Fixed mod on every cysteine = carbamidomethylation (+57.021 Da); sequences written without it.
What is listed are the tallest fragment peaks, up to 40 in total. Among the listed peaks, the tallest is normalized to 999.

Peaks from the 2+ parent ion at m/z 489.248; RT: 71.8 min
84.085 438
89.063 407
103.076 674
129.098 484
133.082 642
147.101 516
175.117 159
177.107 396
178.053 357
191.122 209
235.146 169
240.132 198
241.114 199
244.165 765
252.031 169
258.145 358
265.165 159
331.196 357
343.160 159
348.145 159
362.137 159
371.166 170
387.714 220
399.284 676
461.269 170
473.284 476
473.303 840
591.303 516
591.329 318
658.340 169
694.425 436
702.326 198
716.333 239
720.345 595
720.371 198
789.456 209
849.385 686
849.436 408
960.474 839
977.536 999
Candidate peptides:
1. KEEPYSPK | 98%
Modified residues: none
Monoisotopic mass: 976.4866 Da
Intensity explained: 27%
Bonds covered: 5 of 7
Neutral mass: 976.481 Da
Order taken from the database: P4-Y5, P7-K8
Marked peaks: 244.165 is y2 | 331.196 is y3 | 591.303 is y5 | 720.345 is y6 | 849.385 is y7 | 258.145 is b2 | 702.326 is y6-H2O | 240.132 is b2-H2O | 241.114 is b2-NH3 | 716.333 is b6-H2O

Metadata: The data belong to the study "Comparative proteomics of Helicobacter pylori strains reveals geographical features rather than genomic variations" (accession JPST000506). Conditions of this sample: organism: Helicobacter pylori. Peptides were produced with trypsin as the protease.